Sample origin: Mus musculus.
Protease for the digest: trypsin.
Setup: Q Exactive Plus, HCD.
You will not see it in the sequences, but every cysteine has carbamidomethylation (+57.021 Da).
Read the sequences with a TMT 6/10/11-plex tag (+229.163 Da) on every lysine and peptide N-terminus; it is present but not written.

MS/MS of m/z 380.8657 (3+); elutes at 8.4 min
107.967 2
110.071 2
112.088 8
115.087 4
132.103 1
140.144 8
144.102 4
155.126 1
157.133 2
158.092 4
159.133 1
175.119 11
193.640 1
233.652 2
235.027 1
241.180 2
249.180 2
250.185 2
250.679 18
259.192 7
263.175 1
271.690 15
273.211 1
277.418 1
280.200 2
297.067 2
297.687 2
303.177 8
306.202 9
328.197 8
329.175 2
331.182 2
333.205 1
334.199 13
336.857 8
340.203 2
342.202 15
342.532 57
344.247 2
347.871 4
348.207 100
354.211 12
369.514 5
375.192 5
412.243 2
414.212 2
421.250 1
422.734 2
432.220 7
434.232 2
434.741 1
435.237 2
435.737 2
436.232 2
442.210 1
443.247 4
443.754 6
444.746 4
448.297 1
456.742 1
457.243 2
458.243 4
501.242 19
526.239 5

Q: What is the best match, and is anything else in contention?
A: RRS(ph)EGAR (95%)

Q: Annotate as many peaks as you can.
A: 112.088 (immonium R-NH3); 158.092 (y_1-NH3); 175.119 (y_1); 193.640 (b_1++); 263.175 (b_2-NH3++); 271.690 (b_2++); 303.177 (y_3); 306.202 (b_3-H3PO4++); 329.175 (y_6-H3PO4++); 348.207 (parent-H3PO4+++); 375.192 (parent-NH3+++); 414.212 (y_4-H2O); 432.220 (y_4); 501.242 (y_5-H3PO4)

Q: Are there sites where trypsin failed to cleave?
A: Cleavage was missed after R1 and R2, for a total of 2.

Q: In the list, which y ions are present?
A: y1, y3 and y4.

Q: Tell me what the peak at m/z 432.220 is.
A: That peak, m/z 432.220, is y_4: the last 4 residues (EGAR), charge 1+.

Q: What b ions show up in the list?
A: b1 and b2.